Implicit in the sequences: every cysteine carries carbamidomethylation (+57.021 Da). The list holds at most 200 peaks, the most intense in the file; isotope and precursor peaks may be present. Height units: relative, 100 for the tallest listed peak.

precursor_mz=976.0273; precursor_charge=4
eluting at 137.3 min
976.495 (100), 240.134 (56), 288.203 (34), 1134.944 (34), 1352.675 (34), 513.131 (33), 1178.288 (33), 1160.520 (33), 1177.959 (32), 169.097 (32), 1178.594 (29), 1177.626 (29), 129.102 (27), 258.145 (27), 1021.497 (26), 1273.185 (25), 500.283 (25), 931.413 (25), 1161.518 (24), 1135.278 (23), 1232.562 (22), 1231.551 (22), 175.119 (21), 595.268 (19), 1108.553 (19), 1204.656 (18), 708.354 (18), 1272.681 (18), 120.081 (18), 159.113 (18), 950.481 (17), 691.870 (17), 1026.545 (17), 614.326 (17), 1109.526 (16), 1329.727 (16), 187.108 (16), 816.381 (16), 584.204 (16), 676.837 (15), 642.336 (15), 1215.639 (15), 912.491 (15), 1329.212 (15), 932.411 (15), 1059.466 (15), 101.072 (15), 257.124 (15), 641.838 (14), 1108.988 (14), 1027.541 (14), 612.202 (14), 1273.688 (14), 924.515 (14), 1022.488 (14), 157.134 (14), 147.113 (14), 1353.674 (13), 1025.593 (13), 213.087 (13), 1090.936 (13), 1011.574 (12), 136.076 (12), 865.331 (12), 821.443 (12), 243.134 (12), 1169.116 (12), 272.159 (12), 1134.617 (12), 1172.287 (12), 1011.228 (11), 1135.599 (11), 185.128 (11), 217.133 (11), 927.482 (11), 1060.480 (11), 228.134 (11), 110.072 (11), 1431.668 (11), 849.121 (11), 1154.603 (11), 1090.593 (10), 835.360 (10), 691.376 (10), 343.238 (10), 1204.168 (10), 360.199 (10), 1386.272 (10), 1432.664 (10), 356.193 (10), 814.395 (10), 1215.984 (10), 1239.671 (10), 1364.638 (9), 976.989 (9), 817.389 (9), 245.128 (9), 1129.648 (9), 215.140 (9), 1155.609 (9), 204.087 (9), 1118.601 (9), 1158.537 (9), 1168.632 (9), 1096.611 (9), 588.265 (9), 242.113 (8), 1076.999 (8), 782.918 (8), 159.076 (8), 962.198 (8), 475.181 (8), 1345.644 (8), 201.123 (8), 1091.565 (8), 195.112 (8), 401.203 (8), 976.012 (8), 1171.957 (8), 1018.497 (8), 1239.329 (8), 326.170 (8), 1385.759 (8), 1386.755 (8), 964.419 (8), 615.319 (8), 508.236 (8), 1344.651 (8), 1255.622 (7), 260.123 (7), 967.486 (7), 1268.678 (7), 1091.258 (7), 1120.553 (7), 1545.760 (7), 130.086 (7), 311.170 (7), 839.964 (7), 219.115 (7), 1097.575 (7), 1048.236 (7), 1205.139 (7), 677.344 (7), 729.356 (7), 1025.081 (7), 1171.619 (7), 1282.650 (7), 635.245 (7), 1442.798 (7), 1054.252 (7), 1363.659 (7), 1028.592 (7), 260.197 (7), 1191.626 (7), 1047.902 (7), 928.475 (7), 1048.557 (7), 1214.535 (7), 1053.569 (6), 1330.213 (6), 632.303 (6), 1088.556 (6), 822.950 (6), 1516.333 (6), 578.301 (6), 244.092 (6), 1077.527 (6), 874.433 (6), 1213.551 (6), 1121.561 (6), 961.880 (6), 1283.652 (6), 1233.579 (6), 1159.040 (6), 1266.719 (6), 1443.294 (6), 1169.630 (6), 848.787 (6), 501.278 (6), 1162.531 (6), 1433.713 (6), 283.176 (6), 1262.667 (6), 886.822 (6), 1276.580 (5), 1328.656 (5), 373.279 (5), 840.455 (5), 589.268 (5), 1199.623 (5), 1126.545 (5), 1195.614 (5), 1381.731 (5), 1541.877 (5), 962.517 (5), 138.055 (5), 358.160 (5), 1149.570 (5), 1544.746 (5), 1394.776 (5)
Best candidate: VSALEDQQFLIIHATADEKIHFQHTAELITQLIK
Certainty: 90%
PTMs: none
Precursor mass error: +0.4 ppm
Intensity explained: 23%
Bond coverage: 15 of 33
Protein match: A-type potassium channel modulatory protein DPP6 (Dpp6, Q9Z218)
Protein positions: 715-748
Taxon: Mus musculus
Residues the ladder does not order: V1-S2, D6-F9, H13-A14, T15-D17, E18-I20, F22-Q31
Fragment ions:
240.134	b3-18
1134.944	y29^3 isotope
1178.288	y30^3 2nd isotope
1177.959	y30^3 isotope
169.097	b2-18
1177.626	y30^3
129.102	y1-18
258.145	b3
1273.185	y22^2 isotope
1135.278	y29^3 2nd isotope
1272.681	y22^2
120.081	imm F
159.113	a2
187.108	b2
1329.212	y23^2
101.072	imm Q
1273.688	y22^2 2nd isotope
147.113	y1
1134.617	y29^3
110.072	imm H
849.121	y22^3 isotope
1386.272	y24^2 isotope
1168.632	y20^2
1385.759	y24^2
130.086	y1-17
839.964	y14^2
1025.081	y17^2
1171.619	b21-18^2
260.197	y2
961.880	y25^3
848.787	y22^3
373.279	y3
1541.877	y13

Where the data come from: The specimen is from Mus musculus. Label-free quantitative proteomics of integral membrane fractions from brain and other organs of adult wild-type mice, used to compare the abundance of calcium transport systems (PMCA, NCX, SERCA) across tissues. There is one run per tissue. Conditions of this sample: genotype: wild type; material: forebrain; extract: integral membrane fraction (carbonate-extracted); time: adult. Proteins were proteolysed with trypsin.